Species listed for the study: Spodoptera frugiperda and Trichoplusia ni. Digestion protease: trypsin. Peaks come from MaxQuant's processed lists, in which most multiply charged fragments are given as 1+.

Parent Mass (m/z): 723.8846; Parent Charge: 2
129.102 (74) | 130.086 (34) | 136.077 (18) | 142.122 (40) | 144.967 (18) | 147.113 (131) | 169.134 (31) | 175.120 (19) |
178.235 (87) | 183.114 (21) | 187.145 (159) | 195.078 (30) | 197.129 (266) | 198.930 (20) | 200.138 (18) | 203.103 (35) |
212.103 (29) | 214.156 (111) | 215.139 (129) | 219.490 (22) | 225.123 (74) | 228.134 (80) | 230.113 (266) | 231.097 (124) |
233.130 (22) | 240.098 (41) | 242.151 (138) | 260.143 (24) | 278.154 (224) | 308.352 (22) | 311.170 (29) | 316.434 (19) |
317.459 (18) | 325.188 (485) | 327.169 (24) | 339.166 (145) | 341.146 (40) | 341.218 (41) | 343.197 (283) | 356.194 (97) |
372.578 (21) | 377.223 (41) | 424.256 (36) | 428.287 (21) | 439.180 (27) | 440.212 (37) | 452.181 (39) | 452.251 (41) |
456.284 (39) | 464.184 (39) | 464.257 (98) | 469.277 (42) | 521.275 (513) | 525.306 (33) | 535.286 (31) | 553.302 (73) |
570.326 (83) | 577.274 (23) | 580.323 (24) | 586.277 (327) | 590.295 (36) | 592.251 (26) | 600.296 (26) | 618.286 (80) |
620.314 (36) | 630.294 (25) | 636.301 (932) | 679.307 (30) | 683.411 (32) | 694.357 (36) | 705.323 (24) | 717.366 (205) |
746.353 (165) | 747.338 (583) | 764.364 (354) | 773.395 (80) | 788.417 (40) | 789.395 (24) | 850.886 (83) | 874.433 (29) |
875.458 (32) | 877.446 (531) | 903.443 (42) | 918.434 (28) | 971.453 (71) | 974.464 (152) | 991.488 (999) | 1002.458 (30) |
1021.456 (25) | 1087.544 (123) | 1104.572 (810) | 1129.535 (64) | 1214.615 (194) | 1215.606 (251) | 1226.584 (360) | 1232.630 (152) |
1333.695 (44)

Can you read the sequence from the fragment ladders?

In neutral form, the 2+ precursor at m/z 723.8846 has a mass of 1445.755 Da.

y series from the C-terminal end, starting value H2O + H+ (19.018):
y1 147.113: +128.095 = K
y2 278.154: +131.041 = M
y3 377.223: +99.069 = V
y4 464.257: +87.034 = S
y5 521.275: +57.018 = G
y6 636.301: +115.026 = a gap consistent with D
y7 764.364: +128.063 = Q
y8 877.446: +113.082 = L/I
y9 991.488: +114.042 = N
y10 1104.572: +113.084 = L/I
y11 1232.630: +128.058 = Q
y12 1333.695: +101.065 = T
Between the last y ion and the whole peptide (MH+): 113.07 = L/I

Start at 1.007 (a proton) and follow the b series from the N-terminus:
b2 215.139: +214.132 = possibly L/I + T
b3 343.197: +128.058 = Q
b4 456.284: +113.087 = L/I
b5 570.326: +114.042 = N
b6 683.411: +113.085 = L/I

Result: LTQLNLQ{115.026}GSVMK, incomplete where a mass is shown. I and L are not distinguished.

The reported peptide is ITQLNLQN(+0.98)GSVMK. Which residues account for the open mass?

N(+0.98) accounts for the 115.026 gap (calc. 115.027).
Whole peptide: calculated 1445.755 Da, measured 1445.755.

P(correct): 0.99
Assignments:
| m/z | ion |
|---|---|
| 147.113 | y1 +K |
| 278.154 | y2 +M |
| 377.223 | y3 +V |
| 464.257 | y4 +S |
| 521.275 | y5 +G |
| 636.301 | y6 +N(+0.98) |
| 764.364 | y7 +Q |
| 877.446 | y8 +L |
| 991.488 | y9 +N |
| 1104.572 | y10 +L |
| 1232.630 | y11 +Q |
| 1333.695 | y12 +T |
| 215.139 | b2 +IT |
| 343.197 | b3 +Q |
| 456.284 | b4 +L |
| 570.326 | b5 +N |
| 683.411 | b6 +L |
| 129.102 | y1-H2O |
| 130.086 | y1-NH3 |
| 260.143 | y2-H2O |
| 618.286 | y6-H2O |
| 746.353 | y7-H2O |
| 747.338 | y7-NH3 |
| 974.464 | y9-NH3 |
| 1087.544 | y10-NH3 |
| 1214.615 | y11-H2O |
| 1215.606 | y11-NH3 |
| 197.129 | b2-H2O |
| 325.188 | b3-H2O |
| 553.302 | b5-NH3 |
| 187.145 | a2 |
| 428.287 | a4 |
| 200.138 | int LN-CO |
| 212.103 | int TQ-H2O |
| 214.156 | int QL-CO |
| 228.134 | int LN |
| 230.113 | int TQ |
| 242.151 | int QL |
| 341.218 | int LNL |
| 356.194 | int QLN |
| 469.277 | int QLNL |